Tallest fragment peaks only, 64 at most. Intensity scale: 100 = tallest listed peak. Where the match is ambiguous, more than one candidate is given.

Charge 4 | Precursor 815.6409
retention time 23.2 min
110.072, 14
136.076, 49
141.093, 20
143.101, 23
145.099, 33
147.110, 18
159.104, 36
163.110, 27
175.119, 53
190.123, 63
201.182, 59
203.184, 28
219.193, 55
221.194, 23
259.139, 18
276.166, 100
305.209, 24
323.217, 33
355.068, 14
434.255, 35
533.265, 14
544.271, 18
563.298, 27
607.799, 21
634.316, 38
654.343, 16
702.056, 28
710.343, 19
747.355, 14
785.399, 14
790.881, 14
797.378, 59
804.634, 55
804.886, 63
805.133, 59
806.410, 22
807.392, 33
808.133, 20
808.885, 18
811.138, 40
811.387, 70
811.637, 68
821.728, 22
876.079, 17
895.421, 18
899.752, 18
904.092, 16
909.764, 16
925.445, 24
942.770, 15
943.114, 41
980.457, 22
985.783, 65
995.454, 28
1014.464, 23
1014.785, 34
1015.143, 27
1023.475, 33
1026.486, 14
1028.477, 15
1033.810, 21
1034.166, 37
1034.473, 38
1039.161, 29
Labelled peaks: y(1) +R at 175.12, y(2) +T at 276.17, y(4) +QE at 533.27, y(5) +T at 634.32, y(6) +Y at 797.38, y(7) +Q at 925.45, y(8) +T at 1026.49, y(18)^2 at 1023.48, y(24)^3 at 899.75, y(25)^3 +E at 942.77, b(1) +[iTRAQ8plex]-E at 434.26, b(2) +E at 563.30, b(6) at 895.42, b(8)^2 +YR at 607.80, b(11)^3 +PYR at 544.27, b(20)^3 at 821.73, b(21)^3 +Y at 876.08, b(22)^3 +T at 909.76, b(24)^3 +QE at 995.45, y(2)-17 at 259.14, y(18)-18^2 at 1014.46, b(11)-17^2 at 807.39, prec-18^4 at 811.14, prec-17^4 at 811.39, immonium Y at 136.08, prec-17^4 iso1 at 811.64
First choice: [iTRAQ8plex]-EETSSGYRPYRPTSGSSSTQYTQETR (confidence 90%)
PTMs: an iTRAQ 8-plex tag on the N-terminus
Formula: C129[13C]7H211N40[15N]O52
Precursor error: +0.4 ppm
Intensity explained: 43%
Cleavages seen: 12 of 25
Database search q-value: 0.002
Source protein: EGF-like domain-containing protein (C7M84_016832, A0A3R7QEV9)
Organism: Penaeus vannamei
Stretches of unproven order: T3-G6, Y7-R8, P9-R11, P12-S18, Q23-E24

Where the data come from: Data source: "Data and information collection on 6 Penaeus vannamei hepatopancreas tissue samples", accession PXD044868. organism=Penaeus vannamei. The sample was digested using trypsin. The measurements were made on Q Exactive HF.